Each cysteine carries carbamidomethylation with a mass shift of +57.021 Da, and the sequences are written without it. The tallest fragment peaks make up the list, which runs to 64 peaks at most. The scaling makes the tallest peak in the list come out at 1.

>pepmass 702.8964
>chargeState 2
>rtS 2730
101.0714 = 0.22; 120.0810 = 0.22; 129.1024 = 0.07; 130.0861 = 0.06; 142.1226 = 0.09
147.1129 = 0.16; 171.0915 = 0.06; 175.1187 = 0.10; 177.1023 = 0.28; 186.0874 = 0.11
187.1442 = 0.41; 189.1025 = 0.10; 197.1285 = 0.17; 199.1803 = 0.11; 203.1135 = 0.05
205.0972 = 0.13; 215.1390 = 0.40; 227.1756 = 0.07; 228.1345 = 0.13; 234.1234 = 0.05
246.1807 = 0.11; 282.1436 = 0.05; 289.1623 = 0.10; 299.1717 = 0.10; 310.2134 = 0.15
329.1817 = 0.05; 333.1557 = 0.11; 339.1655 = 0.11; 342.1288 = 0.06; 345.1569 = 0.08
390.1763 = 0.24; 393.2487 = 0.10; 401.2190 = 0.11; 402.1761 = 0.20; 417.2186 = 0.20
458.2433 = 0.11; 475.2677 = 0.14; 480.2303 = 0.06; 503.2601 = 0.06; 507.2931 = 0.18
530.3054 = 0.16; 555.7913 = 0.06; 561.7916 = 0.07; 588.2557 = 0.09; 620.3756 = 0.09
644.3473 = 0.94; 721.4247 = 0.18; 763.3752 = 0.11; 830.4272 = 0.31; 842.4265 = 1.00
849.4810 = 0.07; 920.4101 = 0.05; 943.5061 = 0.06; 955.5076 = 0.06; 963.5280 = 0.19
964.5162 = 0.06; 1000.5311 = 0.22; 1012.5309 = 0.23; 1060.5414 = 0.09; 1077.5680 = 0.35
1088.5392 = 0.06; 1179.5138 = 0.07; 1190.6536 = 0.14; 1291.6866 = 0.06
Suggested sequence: ITINNQTINFVK - 0.99
Modifications: none | Elemental formula: C63H105N17O19 | Calculated mass: 1403.7773 Da | Mass error: +0.7 ppm | Share of listed intensity explained: 37% | Bond coverage: 11 of 11 | From protein: AB hydrolase-1 domain-containing protein (PSYICH_LOCUS13468, A0A9P0D9W1) | Order not shown by the fragments: none
Peak assignments:
187.1442  a(2)
215.1390  b(2)
1077.5680  y(9)
1012.5309  b(9)
101.0714  imm. Q
120.0810  imm. F
963.5280  y(8)
507.2931  y(4)
721.4247  y(6)
197.1285  b(2)-H2O
147.1129  y(1)
310.2134  b(3)-H2O
1190.6536  y(10)
246.1807  y(2)
393.2487  y(3)
1060.5414  y(9)-NH3
620.3756  y(5)
849.4810  y(7)
129.1024  y(1)-H2O
130.0861  y(1)-NH3
1291.6866  y(11)
329.1817  internal-TIN

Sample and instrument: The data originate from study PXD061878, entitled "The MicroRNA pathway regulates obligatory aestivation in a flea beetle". Species sampled: Psylliodes chrysocephalus. Proteolysis was carried out with trypsin. Mass spectrometer: Q Exactive. Fragmentation method: HCD.